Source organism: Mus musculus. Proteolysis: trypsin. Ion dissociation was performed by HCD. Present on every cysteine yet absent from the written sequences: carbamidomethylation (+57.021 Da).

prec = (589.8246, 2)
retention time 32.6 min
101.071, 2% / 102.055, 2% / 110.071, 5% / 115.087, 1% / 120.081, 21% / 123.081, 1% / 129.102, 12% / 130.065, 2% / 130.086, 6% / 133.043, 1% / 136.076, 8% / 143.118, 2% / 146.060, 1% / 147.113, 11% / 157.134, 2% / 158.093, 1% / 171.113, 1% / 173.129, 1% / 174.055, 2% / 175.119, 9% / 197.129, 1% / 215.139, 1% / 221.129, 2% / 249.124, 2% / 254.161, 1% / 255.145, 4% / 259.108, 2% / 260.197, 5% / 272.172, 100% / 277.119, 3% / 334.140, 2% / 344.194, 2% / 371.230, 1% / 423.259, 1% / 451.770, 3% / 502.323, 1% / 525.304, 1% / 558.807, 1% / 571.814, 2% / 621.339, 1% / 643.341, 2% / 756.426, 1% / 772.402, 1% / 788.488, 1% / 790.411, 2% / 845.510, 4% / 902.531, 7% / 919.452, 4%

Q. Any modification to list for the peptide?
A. Affirmative: formylation on the N-terminus.

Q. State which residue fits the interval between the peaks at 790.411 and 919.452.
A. Observed difference: 129.041. Matching residue: glutamate (E). Residue mass: 129.043.

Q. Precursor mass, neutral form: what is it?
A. Subtract 1.00728 from the m/z and multiply the result by 2: 1177.635 Da.

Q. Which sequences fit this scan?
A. [+27.9949]-TFGGGTKLEIK
Confidence: highly likely, 85%
Also possible: T[+27.9949]FGGGTKLEIK - less likely, 5%
The doubt is over which residue is modified.

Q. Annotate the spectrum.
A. {"102.055": "a(1)+", "120.081": "immonium F", "129.102": "y(1)-H2O+", "130.086": "y(1)-NH3+", "147.113": "y(1)+", "249.124": "a(2)+", "259.108": "b(2)-H2O+", "260.197": "y(2)+", "277.119": "b(2)+", "334.140": "b(3)+", "344.194": "internal GGTK", "371.230": "y(3)-H2O+", "423.259": "y(8)++", "451.770": "y(9)++", "502.323": "y(4)+", "525.304": "y(10)++", "772.402": "b(8)-H2O+", "788.488": "y(7)+", "790.411": "b(8)+", "845.510": "y(8)+", "902.531": "y(9)+", "919.452": "b(9)+"}

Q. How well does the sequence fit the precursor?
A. The calculated m/z is 589.8244, so the error is +0.3 ppm.

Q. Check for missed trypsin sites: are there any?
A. Missed after K7; count 1.

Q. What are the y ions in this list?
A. y1, y2, y4, y7, y8, y9 and y10.

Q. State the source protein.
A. Ig kappa chain V-III region PC 6684 (P01670), residues 101 to 111 (not unique: other genes encoding it, 79).